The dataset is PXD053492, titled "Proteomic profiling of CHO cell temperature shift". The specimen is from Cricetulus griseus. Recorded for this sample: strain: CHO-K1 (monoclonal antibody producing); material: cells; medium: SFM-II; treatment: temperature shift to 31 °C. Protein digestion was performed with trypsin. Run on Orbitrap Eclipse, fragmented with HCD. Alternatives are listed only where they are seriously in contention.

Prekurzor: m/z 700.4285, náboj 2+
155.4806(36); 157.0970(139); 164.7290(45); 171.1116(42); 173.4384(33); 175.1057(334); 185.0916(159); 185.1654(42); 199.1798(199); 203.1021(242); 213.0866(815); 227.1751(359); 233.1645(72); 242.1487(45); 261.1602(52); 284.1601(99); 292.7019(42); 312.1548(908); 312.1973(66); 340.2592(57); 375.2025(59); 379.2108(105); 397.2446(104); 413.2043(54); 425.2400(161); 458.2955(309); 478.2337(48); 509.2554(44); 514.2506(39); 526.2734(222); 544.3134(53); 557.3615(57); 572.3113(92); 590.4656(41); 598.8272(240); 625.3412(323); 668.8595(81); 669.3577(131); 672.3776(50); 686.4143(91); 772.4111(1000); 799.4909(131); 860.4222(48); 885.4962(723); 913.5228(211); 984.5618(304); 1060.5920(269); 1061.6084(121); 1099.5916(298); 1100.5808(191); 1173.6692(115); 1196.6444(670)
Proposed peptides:
- ILIFNIEVPITK (99%)
Modifications: none
Calculated mass: 1398.8486 Da
Explained intensity: 18%
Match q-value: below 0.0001
Order not shown by the fragments: P9-K12
Peak labels:
155.4806(36) unknown; 157.0970(139) unknown; 164.7290(45) unknown; 171.1116(42) unknown; 173.4384(33) unknown; 175.1057(334) unknown; 185.0916(159) unknown; 185.1654(42) unknown; 199.1798(199) a2; 203.1021(242) unknown; 213.0866(815) unknown; 227.1751(359) b2; 233.1645(72) unknown; 242.1487(45) unknown; 261.1602(52) unknown; 284.1601(99) unknown; 292.7019(42) unknown; 312.1548(908) unknown; 312.1973(66) unknown; 340.2592(57) b3; 375.2025(59) unknown; 379.2108(105) unknown; 397.2446(104) unknown; 413.2043(54) unknown; 425.2400(161) unknown; 458.2955(309) y4; 478.2337(48) unknown; 509.2554(44) unknown; 514.2506(39) unknown; 526.2734(222) unknown; 544.3134(53) unknown; 557.3615(57) y5; 572.3113(92) unknown; 590.4656(41) unknown; 598.8272(240) unknown; 625.3412(323) unknown; 668.8595(81) unknown; 669.3577(131) unknown; 672.3776(50) unknown; 686.4143(91) y6; 772.4111(1000) unknown; 799.4909(131) y7; 860.4222(48) unknown; 885.4962(723) unknown; 913.5228(211) y8; 984.5618(304) unknown; 1060.5920(269) y9; 1061.6084(121) unknown; 1099.5916(298) unknown; 1100.5808(191) unknown; 1173.6692(115) y10; 1196.6444(670) unknown
Likely co-fragmented peptide: TTPDVIFVFGFR (2+, m/z 699.87): b2 203.1021, b5 514.2506, y4 526.2734, y5 625.3412, y6 772.4111, y7 885.4962, y8 984.5618, y9 1099.5916, y10 1196.6444